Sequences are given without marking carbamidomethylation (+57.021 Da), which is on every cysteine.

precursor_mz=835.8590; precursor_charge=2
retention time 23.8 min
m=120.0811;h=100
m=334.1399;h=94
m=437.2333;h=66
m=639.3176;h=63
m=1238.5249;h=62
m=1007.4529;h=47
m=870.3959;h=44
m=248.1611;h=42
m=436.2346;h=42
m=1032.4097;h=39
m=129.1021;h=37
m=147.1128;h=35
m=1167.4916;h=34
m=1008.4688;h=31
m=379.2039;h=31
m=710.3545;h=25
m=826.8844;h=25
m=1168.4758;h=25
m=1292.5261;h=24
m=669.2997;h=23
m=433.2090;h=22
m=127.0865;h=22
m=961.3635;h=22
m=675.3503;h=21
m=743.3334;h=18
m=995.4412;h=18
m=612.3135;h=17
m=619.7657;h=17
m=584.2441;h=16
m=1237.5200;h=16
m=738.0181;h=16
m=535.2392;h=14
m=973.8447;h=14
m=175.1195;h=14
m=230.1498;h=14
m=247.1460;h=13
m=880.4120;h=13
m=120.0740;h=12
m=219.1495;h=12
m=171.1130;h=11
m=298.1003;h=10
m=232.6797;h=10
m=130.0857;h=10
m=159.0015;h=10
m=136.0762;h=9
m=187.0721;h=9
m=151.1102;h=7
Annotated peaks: 147.1128 = y1; 248.1611 = y2; 379.2039 = y3; 639.3176 = y5; 710.3545 = y6; 870.3959 = y7; 1007.4529 = y8; 1167.4916 = y9; 584.2441 = y9^2; 1238.5249 = y10; 619.7657 = y10^2; 669.2997 = y11^2; 187.0721 = b2; 334.1399 = b3; 433.2090 = b4; 961.3635 = b8; 1032.4097 = b9; 1292.5261 = b11; 129.1021 = y1-H2O; 130.0857 = y1-NH3; 230.1498 = y2-H2O; 171.1130 = internal-VA; 219.1495 = internal-FV-CO; 247.1460 = internal-FV; 298.1003 = internal-CH; 120.0811 = immonium F; 136.0762 = immonium Y
Matches:
- ADFVACHCAPYMTK (99%)
Modified residues: only the fixed ones; Formula: C72H107N19O21S3; Calculated monoisotopic mass: 1669.7051 Da; Matched intensity: 68%; Species: Anaerostipes caccae; Residues whose order the peaks leave open: A1-D2, P10-Y11

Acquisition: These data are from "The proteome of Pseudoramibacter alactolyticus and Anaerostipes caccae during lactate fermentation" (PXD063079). Species listed for the study: Anaerostipes caccae and Pseudoramibacter alactolyticus. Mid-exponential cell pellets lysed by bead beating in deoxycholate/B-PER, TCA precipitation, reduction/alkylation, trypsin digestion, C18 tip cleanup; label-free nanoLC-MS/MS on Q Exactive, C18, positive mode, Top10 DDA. Sample conditions: material: cells; time: mid-exponential phase. Protein digestion was performed with trypsin. MS instrument: Q Exactive | fragmentation: HCD.